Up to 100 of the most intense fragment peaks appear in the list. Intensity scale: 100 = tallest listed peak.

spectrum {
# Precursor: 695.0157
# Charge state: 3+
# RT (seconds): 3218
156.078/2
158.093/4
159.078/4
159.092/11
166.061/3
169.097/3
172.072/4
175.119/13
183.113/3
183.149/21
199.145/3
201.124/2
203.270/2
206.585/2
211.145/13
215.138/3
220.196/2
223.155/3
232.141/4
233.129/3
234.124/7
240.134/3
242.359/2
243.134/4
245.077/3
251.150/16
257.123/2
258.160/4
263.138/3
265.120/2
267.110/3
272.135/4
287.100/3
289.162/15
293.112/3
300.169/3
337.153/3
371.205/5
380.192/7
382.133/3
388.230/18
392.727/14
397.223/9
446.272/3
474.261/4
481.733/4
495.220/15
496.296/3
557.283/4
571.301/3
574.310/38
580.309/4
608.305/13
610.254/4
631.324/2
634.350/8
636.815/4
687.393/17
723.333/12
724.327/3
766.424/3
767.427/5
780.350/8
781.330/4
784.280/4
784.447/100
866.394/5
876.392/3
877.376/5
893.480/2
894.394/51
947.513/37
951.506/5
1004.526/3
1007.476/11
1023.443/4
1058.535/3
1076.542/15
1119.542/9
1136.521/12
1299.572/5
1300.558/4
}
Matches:
- LHEDIDGNIEYPLWVGGR	99%
Modifications: none
Elemental formula: C94H139N25O29
Precursor error: +3.9 ppm
Intensity explained: 78%
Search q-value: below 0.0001
Source protein: Tricorn protease homolog (OGH68_11550, A0ABY6I7V6)
Protein positions: 182-199
Organism: Streptomyces peucetius
Neutral mass: 2082.025 Da
Order not shown by the fragments: L1-H2
Peak labels: 158.093 [y1-17], 159.092 [imm. W], 172.072 [internal GN], 175.119 [y1], 183.149 [internal PL-28], 211.145 [internal PL], 215.138 [internal IE-28], 223.155 [a2], 232.141 [y2], 243.134 [internal IE], 245.077 [internal ED], 251.150 [b2], 265.120 [internal EY-28], 267.110 [internal HE], 272.135 [y3-17], 287.100 [internal DGN], 289.162 [y3], 293.112 [internal EY], 300.169 [internal LW], 371.205 [y4-17], 380.192 [b3], 382.133 [internal HED], 388.230 [y4], 392.727 [y7^2+], 397.223 [internal PLW], 474.261 [y8^2+], 495.220 [b4], 496.296 [internal PLWV], 557.283 [y5-17], 574.310 [y5], 580.309 [a5], 608.305 [b5], 687.393 [y6], 723.333 [b6], 767.427 [y7-17], 780.350 [b7], 784.447 [y7], 876.392 [b8-18], 877.376 [b8-17], 894.394 [b8], 947.513 [y8], 1007.476 [b9], 1058.535 [y9-18], 1136.521 [b10]

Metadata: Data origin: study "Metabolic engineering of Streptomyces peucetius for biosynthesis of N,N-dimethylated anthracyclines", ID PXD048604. The specimen is from Streptomyces peucetius subsp. caesius. The proteins were cleaved with trypsin. Fragmentation by HCD; spectra measured on Q Exactive HF.